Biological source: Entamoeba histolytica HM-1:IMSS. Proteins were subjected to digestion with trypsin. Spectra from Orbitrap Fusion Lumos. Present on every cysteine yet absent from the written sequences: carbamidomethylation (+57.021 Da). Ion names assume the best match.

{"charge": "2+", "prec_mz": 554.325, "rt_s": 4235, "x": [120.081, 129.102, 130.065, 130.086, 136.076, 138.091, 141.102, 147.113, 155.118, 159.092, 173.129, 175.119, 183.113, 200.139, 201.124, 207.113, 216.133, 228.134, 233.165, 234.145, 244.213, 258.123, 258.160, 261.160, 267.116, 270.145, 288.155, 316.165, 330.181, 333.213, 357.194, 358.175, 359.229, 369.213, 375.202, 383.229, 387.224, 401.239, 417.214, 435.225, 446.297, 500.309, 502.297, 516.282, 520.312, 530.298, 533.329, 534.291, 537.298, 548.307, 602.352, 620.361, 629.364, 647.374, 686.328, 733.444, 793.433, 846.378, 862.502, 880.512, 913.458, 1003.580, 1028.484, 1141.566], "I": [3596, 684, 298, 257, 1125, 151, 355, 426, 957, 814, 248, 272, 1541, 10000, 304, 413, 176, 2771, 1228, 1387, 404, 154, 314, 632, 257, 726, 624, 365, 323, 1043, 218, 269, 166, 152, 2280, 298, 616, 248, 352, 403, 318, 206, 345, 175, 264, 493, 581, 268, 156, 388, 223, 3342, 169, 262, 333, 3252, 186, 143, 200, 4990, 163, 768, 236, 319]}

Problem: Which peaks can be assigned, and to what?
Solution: y1 +K (147.113) | y2 +S (234.145) | y3 +V (333.213) | y4 +L (446.297) | y5 +S (533.329) | y6 +S (620.361) | y7 +I (733.444) | y8 +F (880.512) | b2 +NL (228.134) | b3 +F (375.202) | y1-H2O (129.102) | y1-NH3 (130.086) | y2-H2O (216.133) | y5-H2O++ (258.160) | y6-H2O (602.352) | y8-H2O (862.502) | b3-H2O (357.194) | b3-NH3 (358.175) | a2 (200.139) | internal IS-CO (173.129) | internal IS-H2O (183.113) | internal IS (201.124) | internal LF-CO (233.165) | internal LF (261.160) | internal ISS-H2O (270.145) | internal ISS (288.155) | internal SSLV (387.224) | internal ISSL (401.239) | internal FISS (435.225) | imm(F) (120.081)

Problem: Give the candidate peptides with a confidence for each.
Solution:
1) NLFISSLVSK, firm

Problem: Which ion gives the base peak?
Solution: Ion a2 is the peak at m/z 200.139: the first 2 residues (NL), charge 1+, minus CO.

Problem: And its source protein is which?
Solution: UDP-glucose:glycoprotein glucosyltransferase, putative (EHI_015280, C4M0W6), residues 326 to 335.

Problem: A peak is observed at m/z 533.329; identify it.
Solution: m/z 533.329 is identified as y5, representing the last 5 residues (SLVSK), charge 1+.